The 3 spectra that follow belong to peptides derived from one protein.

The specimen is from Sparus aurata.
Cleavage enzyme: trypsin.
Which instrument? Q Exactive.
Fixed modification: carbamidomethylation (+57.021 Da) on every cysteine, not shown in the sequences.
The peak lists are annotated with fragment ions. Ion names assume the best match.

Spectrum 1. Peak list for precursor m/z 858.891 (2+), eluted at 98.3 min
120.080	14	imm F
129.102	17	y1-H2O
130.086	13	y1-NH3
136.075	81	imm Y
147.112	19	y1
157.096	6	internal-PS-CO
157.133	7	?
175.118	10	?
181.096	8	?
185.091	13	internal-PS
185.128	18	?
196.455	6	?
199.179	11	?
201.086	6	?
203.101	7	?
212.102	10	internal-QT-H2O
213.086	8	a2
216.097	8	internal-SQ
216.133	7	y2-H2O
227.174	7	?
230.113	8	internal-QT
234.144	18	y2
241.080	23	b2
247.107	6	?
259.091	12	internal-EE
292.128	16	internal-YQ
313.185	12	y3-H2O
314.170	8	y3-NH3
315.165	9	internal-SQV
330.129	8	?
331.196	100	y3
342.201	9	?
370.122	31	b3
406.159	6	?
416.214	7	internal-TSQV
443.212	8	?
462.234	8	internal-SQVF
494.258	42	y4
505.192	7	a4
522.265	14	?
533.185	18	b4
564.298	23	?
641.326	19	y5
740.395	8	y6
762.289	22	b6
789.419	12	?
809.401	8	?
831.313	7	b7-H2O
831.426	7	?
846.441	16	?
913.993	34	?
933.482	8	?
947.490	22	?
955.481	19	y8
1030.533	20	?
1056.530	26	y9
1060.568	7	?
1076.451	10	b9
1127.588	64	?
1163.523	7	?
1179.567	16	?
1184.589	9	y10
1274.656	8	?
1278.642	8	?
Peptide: (pyro)-QEEYQTSQVFYPSK [0.99]

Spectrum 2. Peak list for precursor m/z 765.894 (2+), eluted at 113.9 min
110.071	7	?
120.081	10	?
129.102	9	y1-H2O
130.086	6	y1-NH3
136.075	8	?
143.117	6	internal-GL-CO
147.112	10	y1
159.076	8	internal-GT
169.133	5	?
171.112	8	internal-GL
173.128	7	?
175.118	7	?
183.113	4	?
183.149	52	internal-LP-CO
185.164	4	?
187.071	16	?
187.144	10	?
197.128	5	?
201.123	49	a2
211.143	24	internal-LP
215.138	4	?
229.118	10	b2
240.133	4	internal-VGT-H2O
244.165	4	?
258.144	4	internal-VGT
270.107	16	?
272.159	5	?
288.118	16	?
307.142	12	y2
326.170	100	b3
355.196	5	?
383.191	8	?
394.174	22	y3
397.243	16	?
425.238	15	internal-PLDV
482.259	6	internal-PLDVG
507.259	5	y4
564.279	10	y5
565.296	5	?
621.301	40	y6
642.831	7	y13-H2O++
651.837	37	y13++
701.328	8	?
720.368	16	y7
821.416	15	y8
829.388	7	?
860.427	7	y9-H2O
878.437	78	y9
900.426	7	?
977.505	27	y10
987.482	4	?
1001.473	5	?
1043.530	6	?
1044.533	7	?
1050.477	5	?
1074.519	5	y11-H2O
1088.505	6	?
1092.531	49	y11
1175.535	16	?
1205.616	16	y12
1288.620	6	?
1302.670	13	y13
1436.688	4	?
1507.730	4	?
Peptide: DLPLDVGTVGGLSCK [0.99]
Looks chimeric with: GETLGETVAFLSSTAQSSSQHR (3+, m/z 765.04): y1 175.118, b2 187.071, b3 288.118, y6 701.328, y7 829.388, y8 900.426, y9 1001.473, y10 1088.505, y11 1175.535, y12 1288.620

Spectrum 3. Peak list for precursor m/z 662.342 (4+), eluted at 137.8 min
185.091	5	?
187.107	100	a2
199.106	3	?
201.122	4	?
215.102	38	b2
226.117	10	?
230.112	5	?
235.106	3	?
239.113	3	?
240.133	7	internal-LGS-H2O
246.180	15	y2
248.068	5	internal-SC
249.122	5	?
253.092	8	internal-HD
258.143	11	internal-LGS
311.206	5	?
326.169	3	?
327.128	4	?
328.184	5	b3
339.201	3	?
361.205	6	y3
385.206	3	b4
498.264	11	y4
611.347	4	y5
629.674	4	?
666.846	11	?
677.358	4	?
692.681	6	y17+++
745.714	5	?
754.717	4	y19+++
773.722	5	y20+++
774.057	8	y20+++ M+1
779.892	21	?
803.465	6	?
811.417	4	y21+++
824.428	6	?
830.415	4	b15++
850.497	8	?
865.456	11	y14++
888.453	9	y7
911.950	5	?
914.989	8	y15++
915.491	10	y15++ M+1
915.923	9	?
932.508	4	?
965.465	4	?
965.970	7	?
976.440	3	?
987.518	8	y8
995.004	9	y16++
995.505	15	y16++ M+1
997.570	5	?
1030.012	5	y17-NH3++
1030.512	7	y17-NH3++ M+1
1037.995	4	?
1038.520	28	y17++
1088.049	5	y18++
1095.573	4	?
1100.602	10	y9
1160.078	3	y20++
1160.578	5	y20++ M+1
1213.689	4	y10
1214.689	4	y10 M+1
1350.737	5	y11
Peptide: DVLGSVSCVNQHHLLVNYLHDVK [0.99]

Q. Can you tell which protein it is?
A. Prolyl endopeptidase (LOC115579481, A0A671VTG7).

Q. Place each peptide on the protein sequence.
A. DVLGSVSCVNQHHLLVNYLHDVK (386-408), DLPLDVGTVGGLSCK (424-438), QEEYQTSQVFYPSK (482-495).

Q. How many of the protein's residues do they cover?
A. The coverage comes to 52 of 742 residues, or 7%.